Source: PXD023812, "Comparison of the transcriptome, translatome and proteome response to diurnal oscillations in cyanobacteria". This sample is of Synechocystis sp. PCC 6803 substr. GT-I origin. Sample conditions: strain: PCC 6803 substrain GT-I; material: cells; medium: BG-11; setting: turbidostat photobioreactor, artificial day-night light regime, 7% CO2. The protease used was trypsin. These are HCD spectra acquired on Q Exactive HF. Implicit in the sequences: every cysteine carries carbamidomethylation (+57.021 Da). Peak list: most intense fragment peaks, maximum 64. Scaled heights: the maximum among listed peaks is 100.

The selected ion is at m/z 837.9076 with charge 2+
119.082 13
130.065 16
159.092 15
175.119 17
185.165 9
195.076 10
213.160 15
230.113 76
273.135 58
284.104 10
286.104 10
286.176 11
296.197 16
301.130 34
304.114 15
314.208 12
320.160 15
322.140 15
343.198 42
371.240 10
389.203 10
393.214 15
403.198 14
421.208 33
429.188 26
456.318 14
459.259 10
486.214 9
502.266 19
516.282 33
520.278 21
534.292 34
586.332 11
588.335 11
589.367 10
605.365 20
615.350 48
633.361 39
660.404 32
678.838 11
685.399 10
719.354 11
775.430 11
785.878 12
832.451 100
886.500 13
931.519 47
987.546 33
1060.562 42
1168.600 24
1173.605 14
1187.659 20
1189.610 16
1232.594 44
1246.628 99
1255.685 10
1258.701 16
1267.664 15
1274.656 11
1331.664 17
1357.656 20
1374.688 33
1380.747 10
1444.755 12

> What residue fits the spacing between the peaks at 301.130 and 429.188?
Gap 128.058: glutamine (Q), residue mass 128.059.

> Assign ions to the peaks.
175.119 (y1), 589.367 (y5), 660.404 (y6), 775.430 (y7), 832.451 (y8), 931.519 (y9), 1060.562 (y10), 1189.610 (y11), 1246.628 (y12), 1374.688 (y13), 301.130 (b2), 429.188 (b3), 486.214 (b4), 371.240 (y3-18), 1357.656 (y13-17), 678.838 (y13-18(2+)), 284.104 (b2-17), 273.135 (a2), 159.092 (imm(W))

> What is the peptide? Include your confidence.
NWQGEEVGN[Deamidated]ASLTLR (confidence 99%)